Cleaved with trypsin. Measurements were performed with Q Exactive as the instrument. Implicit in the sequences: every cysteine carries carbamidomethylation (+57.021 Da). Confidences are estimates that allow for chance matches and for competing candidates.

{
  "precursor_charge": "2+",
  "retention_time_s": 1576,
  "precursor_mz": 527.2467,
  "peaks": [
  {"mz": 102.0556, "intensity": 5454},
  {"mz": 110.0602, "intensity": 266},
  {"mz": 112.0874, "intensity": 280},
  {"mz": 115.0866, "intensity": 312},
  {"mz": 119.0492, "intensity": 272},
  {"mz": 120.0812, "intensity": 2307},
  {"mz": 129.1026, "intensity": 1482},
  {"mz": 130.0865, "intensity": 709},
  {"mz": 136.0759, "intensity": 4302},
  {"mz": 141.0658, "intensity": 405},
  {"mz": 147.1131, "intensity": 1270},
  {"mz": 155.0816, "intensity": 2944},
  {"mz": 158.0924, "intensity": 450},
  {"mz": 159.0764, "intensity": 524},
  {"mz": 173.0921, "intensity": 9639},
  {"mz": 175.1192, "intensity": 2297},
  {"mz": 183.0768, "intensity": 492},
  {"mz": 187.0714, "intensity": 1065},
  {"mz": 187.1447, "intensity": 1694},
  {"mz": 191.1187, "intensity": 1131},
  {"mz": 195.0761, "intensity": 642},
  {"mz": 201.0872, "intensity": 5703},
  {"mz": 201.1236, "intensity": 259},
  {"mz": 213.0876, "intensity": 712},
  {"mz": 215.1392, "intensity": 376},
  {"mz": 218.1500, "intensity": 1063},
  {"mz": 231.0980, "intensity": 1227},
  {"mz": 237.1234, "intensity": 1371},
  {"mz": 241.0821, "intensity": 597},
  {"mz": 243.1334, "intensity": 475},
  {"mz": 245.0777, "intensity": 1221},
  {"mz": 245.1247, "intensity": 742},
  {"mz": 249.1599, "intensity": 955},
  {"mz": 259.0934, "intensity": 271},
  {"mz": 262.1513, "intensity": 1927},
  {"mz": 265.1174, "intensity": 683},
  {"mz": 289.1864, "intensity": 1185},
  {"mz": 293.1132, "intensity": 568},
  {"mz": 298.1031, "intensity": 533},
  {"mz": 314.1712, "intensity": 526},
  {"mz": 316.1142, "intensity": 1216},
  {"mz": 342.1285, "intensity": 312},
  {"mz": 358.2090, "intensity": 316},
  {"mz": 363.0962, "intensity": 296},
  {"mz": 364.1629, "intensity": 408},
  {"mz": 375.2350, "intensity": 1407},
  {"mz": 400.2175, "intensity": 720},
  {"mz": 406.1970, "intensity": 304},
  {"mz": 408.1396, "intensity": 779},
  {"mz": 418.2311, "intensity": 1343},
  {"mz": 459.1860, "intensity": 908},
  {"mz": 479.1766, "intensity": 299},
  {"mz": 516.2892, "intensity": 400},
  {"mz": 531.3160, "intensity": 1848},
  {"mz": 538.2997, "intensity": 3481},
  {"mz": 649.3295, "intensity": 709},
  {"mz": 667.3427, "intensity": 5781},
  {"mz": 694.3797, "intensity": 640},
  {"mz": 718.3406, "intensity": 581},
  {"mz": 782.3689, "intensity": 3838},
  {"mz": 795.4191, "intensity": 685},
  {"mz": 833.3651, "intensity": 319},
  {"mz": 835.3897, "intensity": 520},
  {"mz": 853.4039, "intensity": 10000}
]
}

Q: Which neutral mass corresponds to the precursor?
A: 1052.479 Da = 2 × (m/z − 1.00728).

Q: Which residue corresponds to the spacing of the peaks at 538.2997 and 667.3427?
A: A gap of 129.0430 fits glutamate (E), residue mass 129.0426.

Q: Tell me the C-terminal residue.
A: Arginine (R)

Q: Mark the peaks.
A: 175.12 = y1 +R; 262.15 = y2 +S; 375.24 = y3 +I; 538.30 = y4 +Y; 667.34 = y5 +E; 782.37 = y6 +D; 853.40 = y7 +A; 201.09 = b2 +AE; 158.09 = y1-17; 245.12 = y2-17; 358.21 = y3-17; 649.33 = y5-18; 835.39 = y7-18; 183.08 = b2-18; 173.09 = a2; 159.08 = AD-28 internal; 187.07 = AD internal; 201.12 = IS internal; 245.08 = DE internal; 265.12 = EY-28 internal; 293.11 = EY internal; 298.10 = EAD-18 internal; 316.11 = EAD internal; 406.20 = EYI internal; 408.14 = DEY internal; 479.18 = ADEY internal; 102.06 = imm. E; 112.09 = imm. R-17; 136.08 = imm. Y

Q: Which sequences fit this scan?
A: AEADEYISR
Confidence in the match: 99%
Close rivals: -
Further peaks fit a co-eluting peptide: EETYIEAAK, charge 2, m/z 527.26; its peaks: 147.11 = y1; 218.15 = y2; 259.09 = b2; 289.19 = y3; 418.23 = y4; 531.32 = y5; 694.38 = y6